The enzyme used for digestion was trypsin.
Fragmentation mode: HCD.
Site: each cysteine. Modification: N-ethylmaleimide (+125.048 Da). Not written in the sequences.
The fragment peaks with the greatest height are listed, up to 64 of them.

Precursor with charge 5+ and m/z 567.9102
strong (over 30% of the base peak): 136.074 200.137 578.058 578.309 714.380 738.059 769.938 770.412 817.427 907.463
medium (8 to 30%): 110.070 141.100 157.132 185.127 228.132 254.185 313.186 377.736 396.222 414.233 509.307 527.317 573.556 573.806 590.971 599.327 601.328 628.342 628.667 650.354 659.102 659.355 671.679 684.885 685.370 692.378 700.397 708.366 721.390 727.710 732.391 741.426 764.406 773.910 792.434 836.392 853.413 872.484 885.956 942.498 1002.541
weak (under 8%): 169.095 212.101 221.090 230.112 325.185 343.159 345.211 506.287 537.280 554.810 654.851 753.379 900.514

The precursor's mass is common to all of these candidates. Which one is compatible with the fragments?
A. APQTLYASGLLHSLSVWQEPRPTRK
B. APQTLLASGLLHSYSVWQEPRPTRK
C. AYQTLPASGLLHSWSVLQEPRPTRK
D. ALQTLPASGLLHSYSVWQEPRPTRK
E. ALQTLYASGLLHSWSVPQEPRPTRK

Choose D, ALQTLPASGLLHSYSVWQEPRPTRK. Looking at matched b and y ions, we get 9 for A, 15 for B, 5 for C, 18 for D and 9 for E.

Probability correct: 0.99
Assignments: [(110.070, "imm(H)"), (136.074, "imm(Y)"), (141.100, "int(PA-CO)"), (157.132, "a2"), (169.095, "int(PA)"), (185.127, "b2"), (212.101, "int(QT-H2O)"), (230.112, "int(QT)"), (313.186, "b3"), (377.736, "y6^2+"), (396.222, "b4-H2O"), (414.233, "b4"), (506.287, "y8^2+"), (509.307, "b5-H2O"), (527.317, "b5"), (590.971, "y14^3+"), (599.327, "y9^2+"), (628.667, "y15^3+"), (685.370, "y17^3+"), (692.378, "y11^2+"), (714.380, "y18^3+"), (738.059, "y19^3+"), (770.412, "b15^2+"), (773.910, "y12^2+"), (817.427, "y13^2+"), (885.956, "y14^2+"), (942.498, "y15^2+")]
Looks chimeric with: YGLIFHASLVGQAPTK, charge 3, m/z 567.98; its peaks: b2 221.090, y3 345.211, y6 601.328, y7 700.397, y9 900.514, b9 1002.541